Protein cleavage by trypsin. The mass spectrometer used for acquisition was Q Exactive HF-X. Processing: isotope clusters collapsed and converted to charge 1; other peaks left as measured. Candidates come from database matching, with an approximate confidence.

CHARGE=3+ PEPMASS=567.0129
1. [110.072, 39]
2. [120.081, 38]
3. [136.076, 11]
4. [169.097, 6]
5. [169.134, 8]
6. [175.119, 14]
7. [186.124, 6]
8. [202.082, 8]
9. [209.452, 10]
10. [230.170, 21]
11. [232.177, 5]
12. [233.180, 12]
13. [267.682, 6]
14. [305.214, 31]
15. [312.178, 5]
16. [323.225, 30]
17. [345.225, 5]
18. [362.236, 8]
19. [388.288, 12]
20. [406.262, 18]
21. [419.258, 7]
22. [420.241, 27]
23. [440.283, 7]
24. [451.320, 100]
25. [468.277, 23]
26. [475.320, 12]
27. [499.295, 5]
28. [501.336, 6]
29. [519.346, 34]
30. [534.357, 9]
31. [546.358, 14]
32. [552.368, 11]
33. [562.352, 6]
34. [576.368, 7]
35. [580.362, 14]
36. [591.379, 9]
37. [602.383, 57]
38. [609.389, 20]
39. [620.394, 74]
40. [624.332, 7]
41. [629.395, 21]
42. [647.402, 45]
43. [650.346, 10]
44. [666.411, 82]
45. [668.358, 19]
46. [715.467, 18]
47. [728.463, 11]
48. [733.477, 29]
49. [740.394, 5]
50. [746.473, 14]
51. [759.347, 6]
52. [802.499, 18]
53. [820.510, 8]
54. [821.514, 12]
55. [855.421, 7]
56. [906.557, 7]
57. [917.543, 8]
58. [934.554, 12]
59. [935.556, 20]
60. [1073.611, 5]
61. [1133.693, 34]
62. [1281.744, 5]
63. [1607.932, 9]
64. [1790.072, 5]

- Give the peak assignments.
  451.32 -> y1, 666.41 -> y4, 620.39 -> b3, 602.38 -> b3-H2O, 519.35 -> b2, 305.21 -> tag ion, 733.48 -> b4, 609.39 -> y3, 406.26 -> b1, 715.47 -> b4-H2O, 802.50 -> b5-H2O, 934.55 -> b6, 552.37 -> y2, 591.38 -> y3-H2O, 534.36 -> y2-H2O, 820.51 -> b5, 202.08 -> int. SN, 906.56 -> a6, 267.68 -> y2-H2O++, 501.34 -> b2-H2O, 1073.61 -> b8-NH3

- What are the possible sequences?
  - (+304.21)-TLTLSNVGGTK(+304.21) (firm, 99%)

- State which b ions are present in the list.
  b1, b2, b3, b4, b5 and b6.